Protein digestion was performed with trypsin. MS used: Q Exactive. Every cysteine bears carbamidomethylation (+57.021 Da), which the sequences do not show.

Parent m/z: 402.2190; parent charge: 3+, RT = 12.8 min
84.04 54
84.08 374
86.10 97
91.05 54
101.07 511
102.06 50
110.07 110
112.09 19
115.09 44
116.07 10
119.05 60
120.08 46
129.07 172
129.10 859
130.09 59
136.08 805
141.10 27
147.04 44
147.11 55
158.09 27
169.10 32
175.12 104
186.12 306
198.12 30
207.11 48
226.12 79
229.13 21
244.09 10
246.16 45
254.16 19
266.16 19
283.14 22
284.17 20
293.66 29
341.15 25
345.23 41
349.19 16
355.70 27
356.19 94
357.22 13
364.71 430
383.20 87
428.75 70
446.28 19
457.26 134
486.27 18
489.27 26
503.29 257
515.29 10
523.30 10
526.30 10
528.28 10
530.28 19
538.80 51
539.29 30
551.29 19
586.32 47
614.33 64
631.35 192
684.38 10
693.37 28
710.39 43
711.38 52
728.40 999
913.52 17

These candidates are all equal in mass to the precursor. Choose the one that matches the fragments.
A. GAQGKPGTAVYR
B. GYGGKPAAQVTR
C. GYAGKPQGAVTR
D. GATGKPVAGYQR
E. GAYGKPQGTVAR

Result: E, GAYGKPQGTVAR.

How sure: high, 99%
Assigned peaks:
ion	m/z
Q-NH3 immonium	84.04
K-NH3 immonium	84.08
a2	101.07
R-NH3 immonium	112.09
b2	129.07
Y immonium	136.08
y1-NH3	158.09
y1	175.12
GK internal	186.12
PQ-CO internal	198.12
PQ internal	226.12
y2-NH3	229.13
y2	246.16
PQG internal	283.14
y3	345.23
YGK internal	349.19
y7-H2O^2+	355.70
y7-NH3^2+	356.19
y7^2+	364.71
y8^2+	428.75
y9^2+	457.26
y5-NH3	486.27
y5	503.29
y10-NH3^2+	530.28
y10^2+	538.80
y6-NH3	614.33
y6	631.35
y7-H2O	710.39
y7-NH3	711.38
y7	728.40
y9	913.52